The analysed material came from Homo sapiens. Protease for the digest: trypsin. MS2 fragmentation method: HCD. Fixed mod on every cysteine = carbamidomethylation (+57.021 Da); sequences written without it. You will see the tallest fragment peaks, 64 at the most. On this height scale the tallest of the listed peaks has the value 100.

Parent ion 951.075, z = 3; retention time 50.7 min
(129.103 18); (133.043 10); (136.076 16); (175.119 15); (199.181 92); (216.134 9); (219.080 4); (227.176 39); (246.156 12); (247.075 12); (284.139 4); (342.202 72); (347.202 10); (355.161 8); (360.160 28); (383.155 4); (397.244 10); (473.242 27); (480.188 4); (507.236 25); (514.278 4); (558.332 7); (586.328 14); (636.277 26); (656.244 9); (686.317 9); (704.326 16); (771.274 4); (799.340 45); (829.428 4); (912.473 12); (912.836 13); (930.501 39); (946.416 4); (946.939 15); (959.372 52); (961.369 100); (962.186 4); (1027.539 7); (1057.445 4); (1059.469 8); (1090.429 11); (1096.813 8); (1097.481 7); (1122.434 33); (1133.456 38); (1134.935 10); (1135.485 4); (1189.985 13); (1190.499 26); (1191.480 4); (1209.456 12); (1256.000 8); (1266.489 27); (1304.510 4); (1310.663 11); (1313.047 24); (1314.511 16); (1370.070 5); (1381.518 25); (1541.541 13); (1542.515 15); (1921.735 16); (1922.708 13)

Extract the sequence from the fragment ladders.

Precursor at m/z 951.075 and 3+, hence neutral mass 2850.203 Da.

From a start of water plus a proton (19.018), the y ions read from the C-terminal end:
y1 175.119: +156.101 = R
y2 246.156: +71.037 = A
y3 347.202: +101.046 = T
y4 507.236: +160.034 = C(+57.02)
y5 636.277: +129.041 = E
y6 799.340: +163.063 = Y
y7 959.372: +160.032 = C(+57.02)
y8 1122.434: +163.062 = Y
y9 1209.456: +87.022 = S
y10 1266.489: +57.033 = G
y11 1381.518: +115.029 = D
y12 1541.541: +160.023 = C(+57.02)
y 1921.735: +380.194 = unidentified residues
Whole peptide (MH+) minus the last y ion: 929.48 = unidentified residues

b ladder as read from the N-terminus, with a proton (1.007) as the base:
b2 227.176: +226.169 = perhaps L/I + L/I
b3 342.202: +115.026 = D
b4 473.242: +131.040 = M
b5 586.328: +113.086 = L/I
b 930.501: +344.173 = unidentified residues
b 1027.539: +97.038 = P
b 1310.663: +283.124 = a gap consistent with P + W

That gives <gap 226.169>DML<gap 344.173>P<gap 283.124>CDGSYCYECTAR; these steps do not settle the rest. Any L could be I.

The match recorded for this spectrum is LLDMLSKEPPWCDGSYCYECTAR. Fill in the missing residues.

The gap of 226.169 is LL, calculated 226.168.
The gap of 344.173 is SKE, calculated 344.170.
The gap of 283.124 is PW, calculated 283.132.
Its calculated mass is 2850.212 Da, and the precursor gives 2850.203.

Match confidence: 0.99
Peak identities:
mz,ion
175.119,y1
246.156,y2
347.202,y3
507.236,y4
636.277,y5
799.340,y6
959.372,y7
480.188,y7 2+
1122.434,y8
1209.456,y9
1266.489,y10
1381.518,y11
1541.541,y12
771.274,y12 2+
912.836,y14 2+
1921.735,y15
961.369,y15 2+
1133.456,y18 2+
1189.985,y19 2+
1313.047,y21 2+
227.176,b2
342.202,b3
473.242,b4
586.328,b5
930.501,b8
1027.539,b9
514.278,b9 2+
1310.663,b11
946.939,b16 2+
1304.510,y21-NH3 2+
912.473,b8-H2O
199.181,a2
558.332,a5
216.134,SK internal
219.080,DM-CO internal
247.075,DM internal
284.139,PW internal
360.160,LDM internal
133.043,imm(C(cam))
136.076,imm(Y)